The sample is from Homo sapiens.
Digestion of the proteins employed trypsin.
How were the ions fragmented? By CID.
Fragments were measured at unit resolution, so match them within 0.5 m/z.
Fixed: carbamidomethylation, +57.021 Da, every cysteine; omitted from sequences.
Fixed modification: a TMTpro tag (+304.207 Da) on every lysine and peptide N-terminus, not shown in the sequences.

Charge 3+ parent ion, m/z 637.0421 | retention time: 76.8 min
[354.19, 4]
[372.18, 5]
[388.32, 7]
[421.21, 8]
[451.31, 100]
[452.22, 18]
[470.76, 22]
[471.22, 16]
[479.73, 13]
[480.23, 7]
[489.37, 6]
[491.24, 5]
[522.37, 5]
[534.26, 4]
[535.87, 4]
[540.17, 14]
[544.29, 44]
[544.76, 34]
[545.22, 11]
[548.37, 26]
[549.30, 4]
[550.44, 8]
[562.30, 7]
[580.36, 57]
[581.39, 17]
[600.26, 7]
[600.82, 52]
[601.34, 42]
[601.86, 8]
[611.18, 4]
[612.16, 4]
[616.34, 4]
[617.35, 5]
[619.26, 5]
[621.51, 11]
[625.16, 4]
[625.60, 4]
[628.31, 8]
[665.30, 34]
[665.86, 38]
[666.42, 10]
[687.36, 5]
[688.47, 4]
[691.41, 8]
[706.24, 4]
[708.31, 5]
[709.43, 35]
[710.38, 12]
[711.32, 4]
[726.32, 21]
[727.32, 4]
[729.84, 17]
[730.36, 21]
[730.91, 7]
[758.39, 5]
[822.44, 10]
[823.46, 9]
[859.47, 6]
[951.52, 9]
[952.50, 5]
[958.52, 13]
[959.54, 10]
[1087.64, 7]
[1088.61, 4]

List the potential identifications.
SVPVATVELEEK
Estimated confidence: 99%

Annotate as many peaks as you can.
421.21 is b6-18^2; 451.31 is y1; 452.22 is y1 iso1; 470.76 is b7-18^2; 479.73 is b7^2; 491.24 is b2; 544.29 is b8^2; 562.30 is y2-18; 580.36 is y2; 581.39 is y2 iso1; 600.82 is b9^2; 665.86 is b10^2; 687.36 is b4; 691.41 is y3-18; 709.43 is y3; 710.38 is y3 iso1; 730.36 is b11^2; 758.39 is b5; 822.44 is y4; 859.47 is b6; 951.52 is y5; 952.50 is y5 iso1; 958.52 is b7; 1087.64 is b8; 1088.61 is b8 iso1

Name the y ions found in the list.
y1, y2, y3, y4 and y5.

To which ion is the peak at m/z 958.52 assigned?
The peak at m/z 958.52 comes from b7, that is, the first 7 residues (SVPVATV), charge 1+.